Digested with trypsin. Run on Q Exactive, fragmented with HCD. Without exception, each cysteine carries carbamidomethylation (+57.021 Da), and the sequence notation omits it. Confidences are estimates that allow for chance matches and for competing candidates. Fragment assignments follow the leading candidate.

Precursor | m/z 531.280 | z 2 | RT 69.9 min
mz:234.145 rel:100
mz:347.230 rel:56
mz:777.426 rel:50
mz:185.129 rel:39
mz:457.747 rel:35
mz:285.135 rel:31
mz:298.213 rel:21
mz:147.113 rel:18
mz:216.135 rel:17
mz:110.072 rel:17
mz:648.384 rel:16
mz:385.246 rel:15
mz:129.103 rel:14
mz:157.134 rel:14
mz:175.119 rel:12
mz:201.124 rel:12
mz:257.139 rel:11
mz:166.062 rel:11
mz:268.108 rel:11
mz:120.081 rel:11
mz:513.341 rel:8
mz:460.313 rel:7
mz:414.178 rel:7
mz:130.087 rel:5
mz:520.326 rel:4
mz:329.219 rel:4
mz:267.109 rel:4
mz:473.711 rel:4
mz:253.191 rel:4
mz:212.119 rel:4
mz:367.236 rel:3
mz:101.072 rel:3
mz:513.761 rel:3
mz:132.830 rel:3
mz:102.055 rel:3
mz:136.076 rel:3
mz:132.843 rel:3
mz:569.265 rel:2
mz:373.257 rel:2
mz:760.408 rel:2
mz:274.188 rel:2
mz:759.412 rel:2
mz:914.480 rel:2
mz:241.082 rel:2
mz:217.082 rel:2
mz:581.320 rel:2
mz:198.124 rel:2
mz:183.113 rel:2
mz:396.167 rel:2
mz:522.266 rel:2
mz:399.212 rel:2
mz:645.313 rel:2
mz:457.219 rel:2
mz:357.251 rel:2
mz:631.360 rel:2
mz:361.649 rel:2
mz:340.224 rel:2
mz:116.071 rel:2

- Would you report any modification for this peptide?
  None to report.

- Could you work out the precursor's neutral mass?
  Take the m/z, subtract 1.00728, multiply what remains by 2, and you get 1060.545 Da.

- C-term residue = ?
  R, arginine.

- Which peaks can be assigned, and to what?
  175.119 → y1 +R
274.188 → y2 +V
373.257 → y3 +V
520.326 → y4 +F
648.384 → y5 +Q
777.426 → y6 +E
914.480 → y7 +H
457.747 → y7++
285.135 → b2 +FH
414.178 → b3 +E
631.360 → y5-NH3
759.412 → y6-H2O
760.408 → y6-NH3
396.167 → b3-H2O
257.139 → a2
101.072 → immonium Q
102.055 → immonium E
110.072 → immonium H
120.081 → immonium F

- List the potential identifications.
  FHEQFVVR, probability 99%

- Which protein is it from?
  Fragile X messenger ribonucleoprotein 1 (FMR1, A0A8V0Z2R0, Gallus gallus), residues 219 to 226; the same sequence is also encoded elsewhere (other genes: 1).

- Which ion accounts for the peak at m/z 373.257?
  The peak at m/z 373.257 is the ion y3, which here means the last 3 residues (VVR), charge 1+.